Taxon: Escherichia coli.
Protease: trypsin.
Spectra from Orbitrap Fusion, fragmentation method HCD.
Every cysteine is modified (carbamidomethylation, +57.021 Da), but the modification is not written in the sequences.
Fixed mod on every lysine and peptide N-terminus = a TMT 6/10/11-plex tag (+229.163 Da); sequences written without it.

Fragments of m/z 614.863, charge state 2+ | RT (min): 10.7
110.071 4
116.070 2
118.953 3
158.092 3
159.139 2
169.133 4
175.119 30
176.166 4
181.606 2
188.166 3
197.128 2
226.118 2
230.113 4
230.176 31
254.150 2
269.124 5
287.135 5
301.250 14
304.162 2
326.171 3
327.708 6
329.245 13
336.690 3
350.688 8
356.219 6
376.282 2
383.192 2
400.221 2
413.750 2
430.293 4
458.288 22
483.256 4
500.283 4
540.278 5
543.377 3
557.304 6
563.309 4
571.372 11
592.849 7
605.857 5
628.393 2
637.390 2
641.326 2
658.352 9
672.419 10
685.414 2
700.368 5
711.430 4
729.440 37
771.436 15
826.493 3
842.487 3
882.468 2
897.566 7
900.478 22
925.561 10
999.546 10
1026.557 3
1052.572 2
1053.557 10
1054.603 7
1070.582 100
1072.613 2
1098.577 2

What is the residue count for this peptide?
9 residues in total.

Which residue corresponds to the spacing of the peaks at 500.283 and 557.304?
The gap amounts to 57.021; the matching residue is glycine (G) at residue mass 57.021.

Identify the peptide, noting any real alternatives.
VEITGPVER
Reliability: confident, 99%

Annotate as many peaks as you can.
158.092 is y1-NH3, 169.133 is int. PV-CO, 175.119 is y1, 197.128 is int. PV, 254.150 is int. GPV, 287.135 is y2-NH3, 304.162 is y2, 326.171 is int. PVE, 329.245 is b1, 383.192 is int. GPVE, 430.293 is a2, 458.288 is b2, 483.256 is y4-NH3, 500.283 is y4, 540.278 is y5-NH3, 543.377 is a3, 557.304 is y5, 571.372 is b3, 605.857 is precursor-H2O^2+, 641.326 is y6-NH3, 658.352 is y6, 672.419 is b4, 711.430 is b5-H2O, 729.440 is b5, 771.436 is y7, 826.493 is b6, 882.468 is y8-H2O, 897.566 is a7, 900.478 is y8, 925.561 is b7, 1054.603 is b8

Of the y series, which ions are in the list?
y1, y2, y4, y5, y6, y7 and y8.

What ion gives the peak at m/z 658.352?
The signal at m/z 658.352 corresponds to y6, namely the last 6 residues (TGPVER), charge 1+.